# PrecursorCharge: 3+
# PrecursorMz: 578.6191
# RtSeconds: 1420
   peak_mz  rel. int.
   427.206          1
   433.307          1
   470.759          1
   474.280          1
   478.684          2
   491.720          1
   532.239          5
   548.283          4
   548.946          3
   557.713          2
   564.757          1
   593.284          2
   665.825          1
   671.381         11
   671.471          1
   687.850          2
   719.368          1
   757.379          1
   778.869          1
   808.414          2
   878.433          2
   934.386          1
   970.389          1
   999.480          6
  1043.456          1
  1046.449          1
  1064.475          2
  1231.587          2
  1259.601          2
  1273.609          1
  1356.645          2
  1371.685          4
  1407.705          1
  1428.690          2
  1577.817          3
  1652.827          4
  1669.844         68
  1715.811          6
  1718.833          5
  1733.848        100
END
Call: RGM[Oxidation]PYGGRGDPVNVSR
Assignment confidence: 60%
Observed mass: 1732.835 Da
Assigned peaks: b_10^2+ = 532.239; y_11-H2O^2+ = 548.283; y_6 = 671.381; b_10-CH4SO = 999.480; b_10-NH3 = 1046.449; b_12 = 1259.601; y_13-NH3 = 1356.645; prec = 1733.848

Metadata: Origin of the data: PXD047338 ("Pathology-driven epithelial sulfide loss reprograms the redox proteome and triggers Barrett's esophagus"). The biological source of the sample is Homo sapiens. Recorded for this sample: material: esophageal biopsy. The protease here was trypsin. The measurements were made on timsTOF Pro 2.